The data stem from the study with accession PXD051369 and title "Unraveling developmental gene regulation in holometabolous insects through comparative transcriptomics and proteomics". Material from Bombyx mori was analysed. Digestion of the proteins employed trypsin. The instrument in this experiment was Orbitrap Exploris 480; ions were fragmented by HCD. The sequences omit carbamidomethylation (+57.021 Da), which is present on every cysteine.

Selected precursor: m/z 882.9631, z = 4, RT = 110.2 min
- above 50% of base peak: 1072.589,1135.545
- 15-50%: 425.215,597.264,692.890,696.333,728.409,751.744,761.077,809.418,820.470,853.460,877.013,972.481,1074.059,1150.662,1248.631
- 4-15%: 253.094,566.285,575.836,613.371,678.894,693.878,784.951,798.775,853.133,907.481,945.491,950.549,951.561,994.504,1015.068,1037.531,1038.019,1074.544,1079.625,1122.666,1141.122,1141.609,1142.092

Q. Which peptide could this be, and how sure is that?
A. ILTERPQLQAPHALALFEDHIYYLVGDSYR
Match confidence: 0.99

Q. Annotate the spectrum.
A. y3 at 425.215; y5 at 597.264; y6 at 696.333; y7 at 809.418; y8 at 972.481; y9 at 1135.545; y10 at 1248.631; y17++ at 1037.531; b5 at 613.371; b8 at 951.561; b9 at 1079.625; b10 at 1150.662; b10++ at 575.836; b12++ at 692.890; b13++ at 728.409; b14++ at 784.951; b15++ at 820.470; b16++ at 877.013; b17++ at 950.549; b18++ at 1015.068; b19++ at 1072.589; b20++ at 1141.122; b20+++ at 761.077; b21+++ at 798.775; b22+++ at 853.133; b23+++ at 907.481; a10 at 1122.666; int DH at 253.094

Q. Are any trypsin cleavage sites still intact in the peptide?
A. No missed sites.

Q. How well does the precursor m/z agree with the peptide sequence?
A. Referenced to the computed m/z of 882.9623, the error is +0.9 ppm.